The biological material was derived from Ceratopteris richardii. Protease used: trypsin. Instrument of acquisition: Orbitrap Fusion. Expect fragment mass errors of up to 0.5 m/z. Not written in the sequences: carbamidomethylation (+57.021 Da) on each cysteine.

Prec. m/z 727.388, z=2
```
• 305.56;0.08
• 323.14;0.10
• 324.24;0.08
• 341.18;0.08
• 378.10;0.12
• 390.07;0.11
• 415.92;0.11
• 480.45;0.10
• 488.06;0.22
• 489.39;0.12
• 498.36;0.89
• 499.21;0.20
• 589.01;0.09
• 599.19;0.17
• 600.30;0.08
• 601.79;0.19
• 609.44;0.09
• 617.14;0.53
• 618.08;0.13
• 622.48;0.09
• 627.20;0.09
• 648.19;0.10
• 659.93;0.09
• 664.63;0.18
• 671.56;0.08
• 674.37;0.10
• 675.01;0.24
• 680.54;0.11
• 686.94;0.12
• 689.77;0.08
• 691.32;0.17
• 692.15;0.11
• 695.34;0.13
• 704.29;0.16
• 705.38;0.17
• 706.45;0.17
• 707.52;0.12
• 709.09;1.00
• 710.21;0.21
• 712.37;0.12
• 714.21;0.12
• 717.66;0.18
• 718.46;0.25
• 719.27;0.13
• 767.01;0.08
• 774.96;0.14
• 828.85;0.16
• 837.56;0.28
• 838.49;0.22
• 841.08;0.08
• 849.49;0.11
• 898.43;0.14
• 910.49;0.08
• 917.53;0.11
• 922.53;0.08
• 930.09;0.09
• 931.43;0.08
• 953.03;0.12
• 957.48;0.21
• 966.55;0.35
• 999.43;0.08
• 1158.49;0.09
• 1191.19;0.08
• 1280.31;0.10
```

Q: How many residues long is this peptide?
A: 12 residues in total.

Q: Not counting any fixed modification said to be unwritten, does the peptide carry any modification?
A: Yep: cyclisation to pyroglutamate on the N-terminus.

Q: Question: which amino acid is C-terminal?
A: The residue is arginine (R).

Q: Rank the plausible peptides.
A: [-17.0265]-QQTFELPEPLLR, 99%

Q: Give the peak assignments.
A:
b3-18: 323.14
b3: 341.18
b4: 488.06
y4: 498.36
y4 iso1: 499.21
b5-18: 599.19
b5: 617.14
b5 iso1: 618.08
y6-18: 706.45
b6-18: 712.37
precursor-18(2+): 718.46
y7: 837.56
y8: 966.55

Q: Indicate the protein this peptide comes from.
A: MACPF domain-containing protein (KP509_30G052000, A0A8T2R471), residues 329 to 340; it is shared, with other genes numbering 2.